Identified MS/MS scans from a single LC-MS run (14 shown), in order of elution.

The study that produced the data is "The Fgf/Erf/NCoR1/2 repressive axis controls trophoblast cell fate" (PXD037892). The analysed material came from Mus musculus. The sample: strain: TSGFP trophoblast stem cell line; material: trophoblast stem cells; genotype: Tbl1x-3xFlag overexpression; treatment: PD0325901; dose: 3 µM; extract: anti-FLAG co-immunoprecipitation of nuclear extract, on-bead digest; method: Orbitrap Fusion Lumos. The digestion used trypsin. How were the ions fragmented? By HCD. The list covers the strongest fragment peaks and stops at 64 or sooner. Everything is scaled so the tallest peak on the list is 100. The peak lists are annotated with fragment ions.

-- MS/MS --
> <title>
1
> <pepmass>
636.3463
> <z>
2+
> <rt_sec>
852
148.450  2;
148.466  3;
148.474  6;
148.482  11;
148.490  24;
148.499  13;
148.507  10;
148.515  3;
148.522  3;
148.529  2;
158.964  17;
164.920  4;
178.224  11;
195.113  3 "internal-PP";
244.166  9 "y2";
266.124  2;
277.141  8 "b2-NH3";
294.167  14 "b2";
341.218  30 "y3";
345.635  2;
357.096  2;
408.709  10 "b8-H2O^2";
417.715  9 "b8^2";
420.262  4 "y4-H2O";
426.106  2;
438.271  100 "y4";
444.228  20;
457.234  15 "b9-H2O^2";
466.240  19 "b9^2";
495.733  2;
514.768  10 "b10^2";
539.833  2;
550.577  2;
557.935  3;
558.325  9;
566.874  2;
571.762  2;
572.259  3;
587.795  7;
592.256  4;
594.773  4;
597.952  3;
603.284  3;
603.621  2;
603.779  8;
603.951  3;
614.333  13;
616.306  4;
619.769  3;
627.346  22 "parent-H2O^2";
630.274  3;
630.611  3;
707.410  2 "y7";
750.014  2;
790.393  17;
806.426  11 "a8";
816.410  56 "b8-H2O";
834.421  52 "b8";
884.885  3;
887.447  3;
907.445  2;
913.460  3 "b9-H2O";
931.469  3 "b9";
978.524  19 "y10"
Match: HRPSSPATPPPK
Est. probability: 90%
Mods: none | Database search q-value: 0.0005 | Protein match: Serine/arginine repetitive matrix protein 1 (Srrm1, Q52KI8) | Order not fixed by the main ion series: H1-R2, P3-S5, P6-T8, P11-K12

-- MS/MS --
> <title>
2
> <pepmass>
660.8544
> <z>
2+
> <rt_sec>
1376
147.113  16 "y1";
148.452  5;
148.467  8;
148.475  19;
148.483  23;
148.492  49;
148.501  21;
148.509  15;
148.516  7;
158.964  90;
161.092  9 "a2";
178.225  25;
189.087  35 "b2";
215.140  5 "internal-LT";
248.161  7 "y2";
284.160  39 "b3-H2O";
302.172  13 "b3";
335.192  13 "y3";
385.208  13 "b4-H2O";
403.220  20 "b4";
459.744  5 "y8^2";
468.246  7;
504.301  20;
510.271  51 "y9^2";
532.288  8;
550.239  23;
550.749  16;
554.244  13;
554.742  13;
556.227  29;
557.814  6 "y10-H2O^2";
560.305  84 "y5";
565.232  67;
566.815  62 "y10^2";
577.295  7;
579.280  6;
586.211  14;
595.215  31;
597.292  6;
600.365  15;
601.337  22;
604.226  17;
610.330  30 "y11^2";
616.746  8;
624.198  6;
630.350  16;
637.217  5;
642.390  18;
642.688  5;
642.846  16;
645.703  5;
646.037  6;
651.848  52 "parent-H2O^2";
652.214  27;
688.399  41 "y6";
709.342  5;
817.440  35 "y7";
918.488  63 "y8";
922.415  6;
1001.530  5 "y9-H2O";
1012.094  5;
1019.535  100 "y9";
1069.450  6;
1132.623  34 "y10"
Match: TSLTTEKPQSTK
Est. probability: 99%
Mods: none | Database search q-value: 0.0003 | Protein match: ATPase family AAA domain-containing protein 5 (Atad5, Q4QY64) | Order not fixed by the main ion series: P8-Q9

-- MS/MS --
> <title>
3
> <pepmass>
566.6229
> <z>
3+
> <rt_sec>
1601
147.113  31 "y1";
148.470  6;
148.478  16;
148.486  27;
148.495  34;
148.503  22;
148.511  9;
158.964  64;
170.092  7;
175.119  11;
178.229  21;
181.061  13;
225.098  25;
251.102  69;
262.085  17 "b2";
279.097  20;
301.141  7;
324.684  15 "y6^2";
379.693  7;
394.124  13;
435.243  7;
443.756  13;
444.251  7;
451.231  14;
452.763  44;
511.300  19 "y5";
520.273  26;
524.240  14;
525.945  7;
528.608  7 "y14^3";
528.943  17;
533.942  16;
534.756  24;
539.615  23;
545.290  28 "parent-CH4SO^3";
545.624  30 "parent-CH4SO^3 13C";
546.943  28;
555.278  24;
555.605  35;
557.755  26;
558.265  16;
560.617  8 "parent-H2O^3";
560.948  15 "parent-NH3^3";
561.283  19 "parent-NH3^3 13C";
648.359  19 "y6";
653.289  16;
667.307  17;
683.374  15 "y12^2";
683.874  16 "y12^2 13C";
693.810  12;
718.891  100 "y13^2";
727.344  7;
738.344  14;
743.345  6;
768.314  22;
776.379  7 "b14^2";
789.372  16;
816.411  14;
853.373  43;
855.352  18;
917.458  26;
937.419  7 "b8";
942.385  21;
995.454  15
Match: NM[+15.9949]ATRPYSIHAHGVK
Est. probability: 90%
Mods: oxidation on M2 | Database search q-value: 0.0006 | Protein match: Ceruloplasmin (Cp, Q61147) | Order not fixed by the main ion series: T4-S8, A11-V14
Likely also present: RKPSSSDSSDSDFER/3 at m/z 567.26, with y1 175.119, y3 451.231, y5 653.289, y6 768.314, y7 855.352, y8 942.385

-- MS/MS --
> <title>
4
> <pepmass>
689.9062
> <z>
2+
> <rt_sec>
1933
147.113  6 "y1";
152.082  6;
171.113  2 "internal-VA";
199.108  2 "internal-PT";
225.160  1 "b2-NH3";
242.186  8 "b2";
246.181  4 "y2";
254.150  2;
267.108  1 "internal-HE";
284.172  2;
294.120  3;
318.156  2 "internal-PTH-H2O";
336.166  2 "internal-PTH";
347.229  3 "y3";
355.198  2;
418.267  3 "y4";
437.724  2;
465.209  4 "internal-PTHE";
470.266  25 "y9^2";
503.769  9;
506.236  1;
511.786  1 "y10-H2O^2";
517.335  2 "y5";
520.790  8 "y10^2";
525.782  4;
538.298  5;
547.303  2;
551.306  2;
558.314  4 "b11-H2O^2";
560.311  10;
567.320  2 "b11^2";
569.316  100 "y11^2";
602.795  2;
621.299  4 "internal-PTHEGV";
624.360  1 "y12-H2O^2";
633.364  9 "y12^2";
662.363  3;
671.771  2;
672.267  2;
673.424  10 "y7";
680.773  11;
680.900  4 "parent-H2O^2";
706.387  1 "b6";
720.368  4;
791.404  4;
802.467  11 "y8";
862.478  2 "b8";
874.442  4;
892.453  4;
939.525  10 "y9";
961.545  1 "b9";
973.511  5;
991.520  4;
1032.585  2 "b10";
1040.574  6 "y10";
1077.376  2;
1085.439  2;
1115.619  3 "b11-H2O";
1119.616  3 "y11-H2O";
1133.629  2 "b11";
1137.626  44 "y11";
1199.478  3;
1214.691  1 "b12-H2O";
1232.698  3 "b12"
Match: LKPTHEGVVATVK
Est. probability: 99%
Mods: none | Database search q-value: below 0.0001 | Protein match: Nuclear receptor corepressor 2 (Ncor2, Q9WU42) | Order not fixed by the main ion series: G7-V8

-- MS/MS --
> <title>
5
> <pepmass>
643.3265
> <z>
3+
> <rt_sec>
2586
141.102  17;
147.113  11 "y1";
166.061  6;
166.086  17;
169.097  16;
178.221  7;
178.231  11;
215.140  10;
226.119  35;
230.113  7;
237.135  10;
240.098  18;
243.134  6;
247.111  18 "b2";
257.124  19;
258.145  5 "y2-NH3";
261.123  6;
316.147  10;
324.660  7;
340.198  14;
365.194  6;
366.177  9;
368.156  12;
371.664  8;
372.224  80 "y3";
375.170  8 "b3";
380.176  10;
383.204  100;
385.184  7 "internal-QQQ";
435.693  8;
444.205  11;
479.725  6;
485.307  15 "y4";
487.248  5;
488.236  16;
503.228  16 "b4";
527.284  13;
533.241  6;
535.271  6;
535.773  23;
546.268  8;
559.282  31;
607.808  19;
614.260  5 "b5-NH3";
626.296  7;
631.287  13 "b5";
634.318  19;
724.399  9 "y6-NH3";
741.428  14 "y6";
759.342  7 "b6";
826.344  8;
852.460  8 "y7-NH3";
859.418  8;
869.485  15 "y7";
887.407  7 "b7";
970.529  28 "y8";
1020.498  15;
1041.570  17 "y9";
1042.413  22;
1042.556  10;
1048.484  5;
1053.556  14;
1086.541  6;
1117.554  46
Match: VM[+15.9949]QQQQQATQQQLPQK
Est. probability: 99%
Mods: oxidation on M2 | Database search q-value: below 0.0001 | Order not fixed by the main ion series: V1-M2, P14-Q15

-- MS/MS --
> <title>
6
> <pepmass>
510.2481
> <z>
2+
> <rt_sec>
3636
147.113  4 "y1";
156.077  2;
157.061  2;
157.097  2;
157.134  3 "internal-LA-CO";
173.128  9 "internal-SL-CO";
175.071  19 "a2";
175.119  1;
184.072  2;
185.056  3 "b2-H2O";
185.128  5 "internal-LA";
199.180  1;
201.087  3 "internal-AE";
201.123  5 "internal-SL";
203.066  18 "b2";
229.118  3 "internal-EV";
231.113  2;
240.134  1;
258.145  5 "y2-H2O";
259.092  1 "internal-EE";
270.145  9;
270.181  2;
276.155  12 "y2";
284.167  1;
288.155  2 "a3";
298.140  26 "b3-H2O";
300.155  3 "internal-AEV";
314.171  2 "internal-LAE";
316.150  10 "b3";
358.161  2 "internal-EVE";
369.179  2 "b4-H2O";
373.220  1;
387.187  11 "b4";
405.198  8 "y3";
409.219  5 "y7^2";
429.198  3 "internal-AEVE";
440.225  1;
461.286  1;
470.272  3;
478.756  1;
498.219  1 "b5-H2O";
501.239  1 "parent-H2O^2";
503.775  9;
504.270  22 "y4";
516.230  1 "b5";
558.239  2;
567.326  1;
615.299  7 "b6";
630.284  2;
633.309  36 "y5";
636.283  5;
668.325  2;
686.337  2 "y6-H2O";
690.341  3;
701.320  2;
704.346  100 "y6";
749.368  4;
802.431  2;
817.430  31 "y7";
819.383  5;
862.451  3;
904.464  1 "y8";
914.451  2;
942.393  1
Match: DSLAEVEEK
Est. probability: 99%
Mods: none | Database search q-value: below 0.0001 | Protein match: Leucine-rich repeat flightless-interacting protein 1 (Lrrfip1, Q3UZ39) | Order not fixed by the main ion series: none

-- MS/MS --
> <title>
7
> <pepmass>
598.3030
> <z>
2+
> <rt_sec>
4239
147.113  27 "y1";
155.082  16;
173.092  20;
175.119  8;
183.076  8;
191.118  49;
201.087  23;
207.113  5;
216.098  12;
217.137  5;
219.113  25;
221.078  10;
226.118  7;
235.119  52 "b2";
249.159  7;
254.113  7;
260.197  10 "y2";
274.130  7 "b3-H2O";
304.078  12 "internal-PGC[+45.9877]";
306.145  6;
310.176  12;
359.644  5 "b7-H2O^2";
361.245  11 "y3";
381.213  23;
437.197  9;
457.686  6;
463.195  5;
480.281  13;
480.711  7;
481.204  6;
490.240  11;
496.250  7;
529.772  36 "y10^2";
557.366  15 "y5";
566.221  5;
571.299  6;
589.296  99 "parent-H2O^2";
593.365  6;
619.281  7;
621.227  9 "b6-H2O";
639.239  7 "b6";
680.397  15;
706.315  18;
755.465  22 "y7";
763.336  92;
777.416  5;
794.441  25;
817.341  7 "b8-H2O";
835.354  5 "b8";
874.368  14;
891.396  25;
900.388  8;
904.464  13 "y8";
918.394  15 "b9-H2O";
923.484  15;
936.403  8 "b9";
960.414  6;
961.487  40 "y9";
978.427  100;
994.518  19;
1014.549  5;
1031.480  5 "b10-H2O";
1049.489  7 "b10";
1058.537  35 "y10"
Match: HPGC[+45.9877]PTPVTIK
Est. probability: 99%
Mods: methylthio (MMTS) blocking on C4 | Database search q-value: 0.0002 | Protein match: Kinesin-like protein KIF20B (Kif20b, Q80WE4) | Order not fixed by the main ion series: P5-T6, P7-V8
Likely also present: EAAENSLVAYK/2 at m/z 597.80, with b2 201.087, y2 310.176, y3 381.213, y4 480.281, y5 593.365, y6 680.397, y7 794.441, y8 923.484, y9 994.518

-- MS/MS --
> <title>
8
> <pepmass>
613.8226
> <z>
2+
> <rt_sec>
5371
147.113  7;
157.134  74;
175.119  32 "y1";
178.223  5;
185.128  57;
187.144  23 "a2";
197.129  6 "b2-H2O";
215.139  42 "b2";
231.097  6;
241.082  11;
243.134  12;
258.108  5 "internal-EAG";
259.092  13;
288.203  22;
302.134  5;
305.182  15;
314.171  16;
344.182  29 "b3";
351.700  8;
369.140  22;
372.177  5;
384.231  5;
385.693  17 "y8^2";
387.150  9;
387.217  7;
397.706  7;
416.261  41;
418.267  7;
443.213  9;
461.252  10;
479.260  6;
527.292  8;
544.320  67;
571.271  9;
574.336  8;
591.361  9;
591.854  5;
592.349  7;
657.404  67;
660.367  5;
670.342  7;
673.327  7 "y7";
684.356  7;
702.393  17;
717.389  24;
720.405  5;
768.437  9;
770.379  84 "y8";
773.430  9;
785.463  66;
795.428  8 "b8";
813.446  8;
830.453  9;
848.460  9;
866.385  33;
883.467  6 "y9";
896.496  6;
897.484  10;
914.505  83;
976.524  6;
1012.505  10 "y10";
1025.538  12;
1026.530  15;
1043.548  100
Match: TLELPGPSEAGR
Est. probability: 99%
Mods: none | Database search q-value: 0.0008 | Protein match: Zinc finger and BTB domain-containing protein 44 (Zbtb44, Q8R0A2) | Order not fixed by the main ion series: T1-L2, G6-S8, E9-G11
Likely also present: EIVHIQAGQC[+45.9877]GNQIGTK/3 at m/z 614.64, with y1 147.113, b2 243.134, y3 305.182, y4 418.267, b4 479.260, b5 592.349, y6 660.367, y7 717.389, b6 720.405, b8 848.460, y8 866.385, b9 976.524

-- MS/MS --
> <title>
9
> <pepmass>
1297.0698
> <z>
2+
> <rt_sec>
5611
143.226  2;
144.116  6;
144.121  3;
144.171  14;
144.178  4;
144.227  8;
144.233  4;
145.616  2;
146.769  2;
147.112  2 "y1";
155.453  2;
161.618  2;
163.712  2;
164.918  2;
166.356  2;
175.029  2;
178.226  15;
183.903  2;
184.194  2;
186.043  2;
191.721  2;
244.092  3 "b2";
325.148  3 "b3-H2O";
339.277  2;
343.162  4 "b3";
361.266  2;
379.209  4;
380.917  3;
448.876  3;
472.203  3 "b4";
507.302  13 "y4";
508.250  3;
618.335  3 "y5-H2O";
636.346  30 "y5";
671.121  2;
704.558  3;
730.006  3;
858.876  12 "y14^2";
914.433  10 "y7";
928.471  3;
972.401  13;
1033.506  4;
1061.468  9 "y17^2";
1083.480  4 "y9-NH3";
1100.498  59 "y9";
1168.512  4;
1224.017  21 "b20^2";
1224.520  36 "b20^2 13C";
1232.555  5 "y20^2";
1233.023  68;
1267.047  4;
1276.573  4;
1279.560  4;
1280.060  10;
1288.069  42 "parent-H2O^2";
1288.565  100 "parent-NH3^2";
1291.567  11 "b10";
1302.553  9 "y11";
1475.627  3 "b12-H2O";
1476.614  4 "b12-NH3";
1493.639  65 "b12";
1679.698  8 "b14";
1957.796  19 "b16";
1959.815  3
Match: ENVEYIEREESDGEYDEFGRK
Est. probability: 99%
Mods: none | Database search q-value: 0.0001 | Protein match: Zinc finger Ran-binding domain-containing protein 2 (Zranb2, Q9R020) | Order not fixed by the main ion series: Y5-E7, R8-E10, S11-D12, G13-E14, Y15-D16, F18-R20

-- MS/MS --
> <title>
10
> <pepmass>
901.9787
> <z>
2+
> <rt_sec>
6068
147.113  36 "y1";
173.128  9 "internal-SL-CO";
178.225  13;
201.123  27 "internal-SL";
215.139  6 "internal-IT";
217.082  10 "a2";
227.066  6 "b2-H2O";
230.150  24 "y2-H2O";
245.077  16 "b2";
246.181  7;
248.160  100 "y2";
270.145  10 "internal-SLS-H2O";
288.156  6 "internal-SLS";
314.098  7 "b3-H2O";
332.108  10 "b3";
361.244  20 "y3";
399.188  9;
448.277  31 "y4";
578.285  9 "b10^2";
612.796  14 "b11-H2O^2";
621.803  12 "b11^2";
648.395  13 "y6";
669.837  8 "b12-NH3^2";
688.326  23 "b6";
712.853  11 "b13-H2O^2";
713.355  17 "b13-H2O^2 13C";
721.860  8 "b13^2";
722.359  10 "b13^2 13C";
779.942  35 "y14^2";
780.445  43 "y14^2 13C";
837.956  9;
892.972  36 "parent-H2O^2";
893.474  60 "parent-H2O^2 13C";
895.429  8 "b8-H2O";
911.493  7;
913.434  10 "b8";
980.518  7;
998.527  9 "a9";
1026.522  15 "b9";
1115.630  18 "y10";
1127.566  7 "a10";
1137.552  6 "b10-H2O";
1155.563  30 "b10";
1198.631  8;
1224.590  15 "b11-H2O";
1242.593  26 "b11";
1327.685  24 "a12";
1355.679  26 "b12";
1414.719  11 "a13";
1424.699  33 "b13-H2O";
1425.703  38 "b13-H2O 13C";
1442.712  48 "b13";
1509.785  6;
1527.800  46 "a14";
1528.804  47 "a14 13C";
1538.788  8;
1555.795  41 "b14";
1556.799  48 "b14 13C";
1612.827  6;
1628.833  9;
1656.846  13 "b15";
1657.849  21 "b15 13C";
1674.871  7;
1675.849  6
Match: EDSLSRPQLESLSITK
Est. probability: 99%
Mods: none | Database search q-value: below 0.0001 | Protein match: Probable helicase senataxin (Setx, A2AKX3) | Order not fixed by the main ion series: E1-D2, L4-R6, P7-Q8

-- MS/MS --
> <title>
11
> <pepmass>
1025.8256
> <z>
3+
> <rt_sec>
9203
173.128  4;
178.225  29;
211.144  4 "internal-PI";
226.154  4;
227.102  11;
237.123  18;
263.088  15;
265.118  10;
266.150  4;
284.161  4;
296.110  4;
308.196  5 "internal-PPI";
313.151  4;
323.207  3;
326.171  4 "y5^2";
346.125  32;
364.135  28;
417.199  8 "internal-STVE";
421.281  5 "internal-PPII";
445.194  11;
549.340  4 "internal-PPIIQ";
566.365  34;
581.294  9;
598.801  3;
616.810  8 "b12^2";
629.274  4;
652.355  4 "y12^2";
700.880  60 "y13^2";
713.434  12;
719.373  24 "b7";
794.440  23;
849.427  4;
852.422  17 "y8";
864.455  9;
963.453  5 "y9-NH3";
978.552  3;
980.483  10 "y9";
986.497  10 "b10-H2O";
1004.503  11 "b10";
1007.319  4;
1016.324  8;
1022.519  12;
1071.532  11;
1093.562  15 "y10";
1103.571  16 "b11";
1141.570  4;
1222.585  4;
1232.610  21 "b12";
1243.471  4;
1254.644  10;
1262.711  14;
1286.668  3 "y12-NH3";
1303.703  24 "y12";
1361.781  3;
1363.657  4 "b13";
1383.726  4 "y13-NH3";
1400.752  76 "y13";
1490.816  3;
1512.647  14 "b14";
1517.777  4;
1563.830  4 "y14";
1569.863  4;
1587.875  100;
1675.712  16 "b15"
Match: KYLAGADPSTVEMC[+45.9877]YPPIIQSGGNYNLK
Est. probability: 90%
Mods: methylthio (MMTS) blocking on C14 | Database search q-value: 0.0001 | Order not fixed by the main ion series: K1-D7, P8-T10, P17-I18, S21-G23, N24-K28

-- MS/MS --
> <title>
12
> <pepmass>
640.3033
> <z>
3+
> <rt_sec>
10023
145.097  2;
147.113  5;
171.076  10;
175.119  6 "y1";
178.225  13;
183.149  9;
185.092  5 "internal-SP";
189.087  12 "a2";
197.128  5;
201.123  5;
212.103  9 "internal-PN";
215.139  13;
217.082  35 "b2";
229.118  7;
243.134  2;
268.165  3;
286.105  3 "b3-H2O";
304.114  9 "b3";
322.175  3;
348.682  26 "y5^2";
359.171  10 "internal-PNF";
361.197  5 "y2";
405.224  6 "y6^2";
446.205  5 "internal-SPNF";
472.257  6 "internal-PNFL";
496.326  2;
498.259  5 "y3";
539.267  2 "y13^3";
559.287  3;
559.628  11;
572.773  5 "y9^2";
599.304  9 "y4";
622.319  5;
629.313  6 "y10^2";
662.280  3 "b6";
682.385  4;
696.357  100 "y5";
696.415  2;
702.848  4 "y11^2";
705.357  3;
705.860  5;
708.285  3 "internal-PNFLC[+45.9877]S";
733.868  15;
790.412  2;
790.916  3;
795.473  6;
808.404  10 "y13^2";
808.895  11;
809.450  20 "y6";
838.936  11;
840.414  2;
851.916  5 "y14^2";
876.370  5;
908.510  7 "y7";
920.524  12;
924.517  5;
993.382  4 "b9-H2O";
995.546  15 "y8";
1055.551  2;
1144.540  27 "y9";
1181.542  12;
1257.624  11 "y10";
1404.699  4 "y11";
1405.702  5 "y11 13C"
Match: TDSPNFLC[+45.9877]SVLPTHWR
Est. probability: 99%
Mods: methylthio (MMTS) blocking on C8 | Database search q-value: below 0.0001 | Protein match: Runt-related transcription factor 1 (Runx1, Q03347) | Order not fixed by the main ion series: T1-D2, P4-N5
Likely also present: ELPLGPADAMELADHLVK/3 at m/z 640.34, with y1 147.113, b2 243.134, y4 496.326, y6 682.385, y7 795.473, y8 924.517, y9 1055.551

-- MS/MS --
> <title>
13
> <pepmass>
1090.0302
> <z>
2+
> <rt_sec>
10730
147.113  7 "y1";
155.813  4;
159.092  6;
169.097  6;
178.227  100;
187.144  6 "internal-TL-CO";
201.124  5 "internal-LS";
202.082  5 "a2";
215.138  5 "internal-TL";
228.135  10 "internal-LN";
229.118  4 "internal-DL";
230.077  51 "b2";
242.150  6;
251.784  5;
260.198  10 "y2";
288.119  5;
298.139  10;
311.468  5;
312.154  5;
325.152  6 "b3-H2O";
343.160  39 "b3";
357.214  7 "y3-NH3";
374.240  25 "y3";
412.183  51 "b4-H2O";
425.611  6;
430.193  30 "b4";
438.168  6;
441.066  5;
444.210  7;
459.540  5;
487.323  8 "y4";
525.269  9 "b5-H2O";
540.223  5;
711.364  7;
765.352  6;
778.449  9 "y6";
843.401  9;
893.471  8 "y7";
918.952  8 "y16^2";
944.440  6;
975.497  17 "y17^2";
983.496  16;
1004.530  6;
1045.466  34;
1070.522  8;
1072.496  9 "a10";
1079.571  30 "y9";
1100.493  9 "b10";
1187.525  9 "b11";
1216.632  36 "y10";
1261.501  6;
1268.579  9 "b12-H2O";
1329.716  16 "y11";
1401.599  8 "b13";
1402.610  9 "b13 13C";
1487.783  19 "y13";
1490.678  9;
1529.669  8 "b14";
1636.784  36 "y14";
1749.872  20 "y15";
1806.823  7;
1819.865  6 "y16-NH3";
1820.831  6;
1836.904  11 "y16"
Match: NDLSIC[+45.9877]GTLHSVDQYLNIK
Est. probability: 99%
Mods: methylthio (MMTS) blocking on C6 | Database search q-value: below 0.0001 | Protein match: U6 snRNA-associated Sm-like protein LSm2 (Lsm2, O35900) | Order not fixed by the main ion series: N1-D2, G7-T8

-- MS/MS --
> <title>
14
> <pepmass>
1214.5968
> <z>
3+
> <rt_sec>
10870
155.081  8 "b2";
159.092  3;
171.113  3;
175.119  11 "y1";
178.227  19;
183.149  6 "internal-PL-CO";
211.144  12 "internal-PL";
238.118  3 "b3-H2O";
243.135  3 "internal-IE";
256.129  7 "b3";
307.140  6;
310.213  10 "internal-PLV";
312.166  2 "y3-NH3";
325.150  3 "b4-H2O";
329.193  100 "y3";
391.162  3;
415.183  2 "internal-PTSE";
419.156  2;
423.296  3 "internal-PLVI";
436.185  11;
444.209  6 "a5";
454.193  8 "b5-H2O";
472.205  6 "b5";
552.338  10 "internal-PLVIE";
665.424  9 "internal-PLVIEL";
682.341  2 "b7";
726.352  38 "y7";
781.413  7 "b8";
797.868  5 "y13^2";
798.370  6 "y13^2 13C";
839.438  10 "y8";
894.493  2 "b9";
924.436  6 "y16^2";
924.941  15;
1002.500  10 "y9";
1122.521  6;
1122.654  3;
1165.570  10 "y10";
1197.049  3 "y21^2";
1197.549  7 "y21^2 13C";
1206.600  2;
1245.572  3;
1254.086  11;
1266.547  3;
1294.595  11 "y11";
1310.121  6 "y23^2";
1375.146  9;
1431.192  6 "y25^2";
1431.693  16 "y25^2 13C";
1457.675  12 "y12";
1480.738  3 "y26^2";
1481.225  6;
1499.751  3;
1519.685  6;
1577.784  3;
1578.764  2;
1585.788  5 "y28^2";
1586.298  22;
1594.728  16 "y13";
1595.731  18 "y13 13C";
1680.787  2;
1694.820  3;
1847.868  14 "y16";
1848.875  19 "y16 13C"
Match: GPTSEPLVIELLSQESNPGVHYEYYLPANDPGR
Est. probability: 99%
Mods: none | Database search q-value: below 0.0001 | Protein match: Papilin (Papln, Q9EPX2) | Order not fixed by the main ion series: G1-P2, S4-E5, P6-L7, S13-N17, P18-V20, P27-D30, P31-G32